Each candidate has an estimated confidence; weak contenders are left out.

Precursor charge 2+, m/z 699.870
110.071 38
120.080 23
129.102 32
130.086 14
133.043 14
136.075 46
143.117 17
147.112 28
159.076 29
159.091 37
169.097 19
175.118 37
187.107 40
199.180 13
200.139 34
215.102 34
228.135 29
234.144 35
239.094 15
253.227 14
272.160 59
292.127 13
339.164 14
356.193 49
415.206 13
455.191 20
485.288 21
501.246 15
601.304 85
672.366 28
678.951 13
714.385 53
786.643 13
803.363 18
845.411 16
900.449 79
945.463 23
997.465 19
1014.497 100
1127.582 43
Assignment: SAILNGELPQNSR [0.99]
Modified residues: none; Chemical formula: C58H99N19O21; Matched intensity: 46%; Backbone bonds with an ion: 7 of 12; Observed mass: 1397.725 Da; Order not shown by the fragments: S1-A2, G6-E7, P9-S12
Assigned peaks:
mz,ion
1014.50,y9
601.30,y5
900.45,y8
272.16,b3
714.39,y6
1127.58,y10
175.12,y1
200.14,internal LN-CO
228.14,internal LN
159.08,b2
997.47,y9-NH3

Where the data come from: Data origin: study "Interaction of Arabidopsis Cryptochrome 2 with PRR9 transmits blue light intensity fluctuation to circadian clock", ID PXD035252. The sample was prepared from Arabidopsis thaliana. The sample: genotype: PRR9:PRR9-GFP transgenic; material: seedlings; treatment: blue light 40 µmol m-2 s-1; time: 5 h blue light from ZT0 (ZT5); medium: MS medium with 3% sucrose; extract: GFP-Trap immunoprecipitation of PRR9-GFP, on-bead trypsin digest. The protease here was trypsin. The instrument was Orbitrap Fusion Lumos, and the fragmentation method was HCD.